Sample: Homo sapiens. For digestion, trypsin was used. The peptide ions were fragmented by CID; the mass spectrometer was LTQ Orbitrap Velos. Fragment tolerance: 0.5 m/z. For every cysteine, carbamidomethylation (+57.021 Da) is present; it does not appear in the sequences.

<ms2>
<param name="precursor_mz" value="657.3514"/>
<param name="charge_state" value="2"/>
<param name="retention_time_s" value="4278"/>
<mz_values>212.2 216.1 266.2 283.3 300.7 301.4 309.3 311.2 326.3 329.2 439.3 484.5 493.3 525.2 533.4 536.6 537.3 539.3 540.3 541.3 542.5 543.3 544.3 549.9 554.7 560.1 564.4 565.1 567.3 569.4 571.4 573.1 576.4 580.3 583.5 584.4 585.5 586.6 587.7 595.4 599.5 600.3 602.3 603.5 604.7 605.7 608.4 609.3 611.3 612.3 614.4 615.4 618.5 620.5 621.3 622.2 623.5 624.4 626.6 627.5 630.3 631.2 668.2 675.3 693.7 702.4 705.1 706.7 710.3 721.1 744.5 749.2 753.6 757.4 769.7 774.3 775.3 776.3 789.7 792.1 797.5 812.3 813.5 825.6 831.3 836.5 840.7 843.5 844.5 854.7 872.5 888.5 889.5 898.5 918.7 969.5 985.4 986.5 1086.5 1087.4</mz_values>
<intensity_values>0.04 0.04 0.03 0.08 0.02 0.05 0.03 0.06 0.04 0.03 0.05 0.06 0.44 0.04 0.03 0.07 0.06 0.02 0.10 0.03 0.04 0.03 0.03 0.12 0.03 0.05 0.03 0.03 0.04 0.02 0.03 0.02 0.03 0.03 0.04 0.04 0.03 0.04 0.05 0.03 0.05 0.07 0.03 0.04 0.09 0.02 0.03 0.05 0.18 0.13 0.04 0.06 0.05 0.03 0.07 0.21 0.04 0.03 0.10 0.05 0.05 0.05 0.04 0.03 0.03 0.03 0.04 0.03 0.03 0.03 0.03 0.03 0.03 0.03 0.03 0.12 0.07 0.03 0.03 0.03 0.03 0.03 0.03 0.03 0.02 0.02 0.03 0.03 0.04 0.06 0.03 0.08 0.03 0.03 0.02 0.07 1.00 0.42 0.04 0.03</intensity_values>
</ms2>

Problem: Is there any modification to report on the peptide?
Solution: Yes. Modification entry: a heavy SILAC label on K13.

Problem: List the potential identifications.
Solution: AGSLPNYATINGK(+8)
Certainty: very strong

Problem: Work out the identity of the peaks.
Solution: 212.2 y2+, 216.1 b3+, 311.2 b4-H2O+, 329.2 b4+, 439.3 y4+, 493.3 y9++, 540.3 y5+ or b6+, 549.9 y10++, 611.3 y6+, 622.2 y12++, 774.3 b8+ or y7+, 888.5 y8+, 889.5 y8+ iso1, 985.4 y9+, 986.5 y9+ iso1

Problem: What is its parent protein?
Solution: Tensin-1 (TNS1, Q9HBL0), residues 1502 to 1514.

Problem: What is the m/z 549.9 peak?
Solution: At m/z 549.9: y10++, corresponding to the last 10 residues (LPNYATINGK), charge 2+.

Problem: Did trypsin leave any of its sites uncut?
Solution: It has none.